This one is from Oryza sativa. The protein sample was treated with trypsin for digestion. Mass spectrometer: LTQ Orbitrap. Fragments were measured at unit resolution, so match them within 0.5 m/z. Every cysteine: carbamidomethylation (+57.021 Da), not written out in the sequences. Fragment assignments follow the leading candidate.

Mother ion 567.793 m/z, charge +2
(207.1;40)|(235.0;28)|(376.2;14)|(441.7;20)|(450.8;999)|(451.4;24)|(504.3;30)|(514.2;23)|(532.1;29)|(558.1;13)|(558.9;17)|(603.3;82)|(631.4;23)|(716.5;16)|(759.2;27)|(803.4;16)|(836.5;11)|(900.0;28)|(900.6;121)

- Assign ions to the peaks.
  {"376.2": "y3 +NDK", "603.3": "y5 +VQ", "900.6": "y8 +PSI", "450.8": "y8^2", "235.0": "b2 +SF", "532.1": "b5 +PSI", "631.4": "b6 +V", "759.2": "b7 +Q", "441.7": "y8-H2O^2", "514.2": "b5-H2O", "207.1": "a2"}

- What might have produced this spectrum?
  SFPSIVQNDK
Conf.: 99%

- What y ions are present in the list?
  y3, y5 and y8.